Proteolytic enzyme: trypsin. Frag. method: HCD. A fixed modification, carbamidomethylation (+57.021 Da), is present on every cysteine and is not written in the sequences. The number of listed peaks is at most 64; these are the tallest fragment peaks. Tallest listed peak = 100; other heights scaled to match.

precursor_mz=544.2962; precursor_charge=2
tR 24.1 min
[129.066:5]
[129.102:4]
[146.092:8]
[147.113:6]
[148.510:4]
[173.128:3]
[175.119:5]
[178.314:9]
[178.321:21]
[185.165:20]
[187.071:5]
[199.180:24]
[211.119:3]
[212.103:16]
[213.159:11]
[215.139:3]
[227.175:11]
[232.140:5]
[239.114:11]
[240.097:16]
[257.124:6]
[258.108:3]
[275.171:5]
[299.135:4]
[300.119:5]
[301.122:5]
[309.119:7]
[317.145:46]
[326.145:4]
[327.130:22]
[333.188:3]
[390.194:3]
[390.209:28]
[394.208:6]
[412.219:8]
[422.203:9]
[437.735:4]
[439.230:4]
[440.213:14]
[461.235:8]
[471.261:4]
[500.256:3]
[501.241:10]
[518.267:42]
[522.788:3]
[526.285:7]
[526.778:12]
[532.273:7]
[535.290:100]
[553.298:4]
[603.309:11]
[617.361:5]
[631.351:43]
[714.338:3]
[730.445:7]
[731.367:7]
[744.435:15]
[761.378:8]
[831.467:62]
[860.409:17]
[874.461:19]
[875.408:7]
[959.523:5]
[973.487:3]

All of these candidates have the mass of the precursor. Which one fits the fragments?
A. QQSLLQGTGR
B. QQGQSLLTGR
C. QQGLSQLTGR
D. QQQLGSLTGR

Result: A, QQSLLQGTGR.

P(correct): 0.99
Marked peaks: {"175.12": "y1 +R", "232.14": "y2 +G", "333.19": "y3 +T", "390.21": "y4 +G", "518.27": "y5 +Q", "631.35": "y6 +L", "744.44": "y7 +L", "831.47": "y8 +S", "959.52": "y9 +Q", "257.12": "b2 +QQ", "500.26": "y5-H2O", "501.24": "y5-NH3", "471.26": "y9-H2O^2+", "239.11": "b2-H2O", "240.10": "b2-NH3", "326.15": "b3-H2O", "327.13": "b3-NH3", "439.23": "b4-H2O", "440.21": "b4-NH3", "553.30": "b5-NH3", "535.29": "prec-H2O^2+"}
Likely interfering peptide: LLEQAAADGAK/2 at m/z 543.79, with y1 147.11, b2 227.18, y3 275.17, y5 461.24, y6 532.27, y7 603.31, y8 731.37, y9 860.41, y10 973.49